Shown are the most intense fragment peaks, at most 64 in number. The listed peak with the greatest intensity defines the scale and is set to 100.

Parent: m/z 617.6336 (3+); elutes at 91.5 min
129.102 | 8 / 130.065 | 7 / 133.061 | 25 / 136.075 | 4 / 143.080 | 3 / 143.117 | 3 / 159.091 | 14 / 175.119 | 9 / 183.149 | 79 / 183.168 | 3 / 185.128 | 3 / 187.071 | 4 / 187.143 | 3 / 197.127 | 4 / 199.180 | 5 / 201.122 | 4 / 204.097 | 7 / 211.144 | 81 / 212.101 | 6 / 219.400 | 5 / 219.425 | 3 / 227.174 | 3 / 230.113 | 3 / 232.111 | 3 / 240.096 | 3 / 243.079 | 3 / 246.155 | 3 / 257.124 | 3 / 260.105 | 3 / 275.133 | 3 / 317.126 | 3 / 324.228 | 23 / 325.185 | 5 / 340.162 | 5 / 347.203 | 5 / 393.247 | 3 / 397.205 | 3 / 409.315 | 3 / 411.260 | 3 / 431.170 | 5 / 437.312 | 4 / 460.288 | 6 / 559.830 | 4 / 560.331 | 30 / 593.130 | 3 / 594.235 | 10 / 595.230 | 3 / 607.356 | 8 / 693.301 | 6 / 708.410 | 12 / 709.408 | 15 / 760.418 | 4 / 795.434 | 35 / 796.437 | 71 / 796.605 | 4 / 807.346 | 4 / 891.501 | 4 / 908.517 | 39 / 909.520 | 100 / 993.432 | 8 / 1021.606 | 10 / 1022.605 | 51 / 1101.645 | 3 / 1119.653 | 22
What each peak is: 129.102 -> a1 | 133.061 -> y1 | 136.075 -> imm Y | 159.091 -> imm W | 187.071 -> y2-NH3 | 204.097 -> y2 | 257.124 -> y3-H2O | 275.133 -> y3 | 317.126 -> b2 | 431.170 -> b3 | 594.235 -> b4 | 693.301 -> b5 | 807.346 -> b6 | 993.432 -> b7
Candidates, best first:
- [Carbamidomethyl]-VC[Carbamidomethyl]NYVNWIQQTIAAN | very low, 35%
Observed mass: 1849.879 Da

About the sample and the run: The sample is from Homo sapiens. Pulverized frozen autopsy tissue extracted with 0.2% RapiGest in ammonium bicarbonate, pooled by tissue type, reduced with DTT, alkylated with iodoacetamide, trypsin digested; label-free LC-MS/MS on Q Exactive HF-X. Sample conditions: material: medulla oblongata; clinical group: normal. The peptides come from proteins digested with trypsin. Ion dissociation was performed by HCD.